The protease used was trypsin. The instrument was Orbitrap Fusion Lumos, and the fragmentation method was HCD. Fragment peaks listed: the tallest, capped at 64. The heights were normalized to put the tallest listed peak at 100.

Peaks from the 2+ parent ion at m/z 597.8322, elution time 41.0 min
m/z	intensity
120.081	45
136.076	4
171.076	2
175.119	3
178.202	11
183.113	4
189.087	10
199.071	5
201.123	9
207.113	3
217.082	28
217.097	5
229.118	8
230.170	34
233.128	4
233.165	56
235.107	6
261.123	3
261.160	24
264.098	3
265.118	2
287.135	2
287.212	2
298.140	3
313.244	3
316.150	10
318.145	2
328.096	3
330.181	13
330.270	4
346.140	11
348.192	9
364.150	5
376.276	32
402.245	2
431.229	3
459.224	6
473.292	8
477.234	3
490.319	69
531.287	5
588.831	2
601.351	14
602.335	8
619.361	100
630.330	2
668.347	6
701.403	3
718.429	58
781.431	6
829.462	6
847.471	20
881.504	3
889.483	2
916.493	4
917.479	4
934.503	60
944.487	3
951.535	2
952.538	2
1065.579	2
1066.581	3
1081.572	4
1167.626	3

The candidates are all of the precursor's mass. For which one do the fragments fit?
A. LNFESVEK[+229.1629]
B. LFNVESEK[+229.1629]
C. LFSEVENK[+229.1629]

Best fit: C
Matched b and y ions stand at 2 for A, 4 for B and 10 for C.

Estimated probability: 99%
Fragment ions: imm. F (120.081); int SE-CO (189.087); int SE-H2O (199.071); int EV-CO (201.123); int FS-CO (207.113); int SE (217.082); int FS-H2O (217.097); int EV (229.118); tag ion (230.170); a2 (233.165); int FS (235.107); b2 (261.160); int SEV-H2O (298.140); int SEV (316.150); b3-H2O (330.181); int FSE-H2O (346.140); b3 (348.192); int FSE (364.150); y1 (376.276); b4-H2O (459.224); y2-NH3 (473.292); b4 (477.234); y2 (490.319); precursor-H2O++ (588.831); y3-H2O (601.351); y3-NH3 (602.335); y3 (619.361); y4-NH3 (701.403); y4 (718.429); y5-H2O (829.462); y5 (847.471); y6-H2O (916.493); y6-NH3 (917.479); y6 (934.503); y7 (1081.572)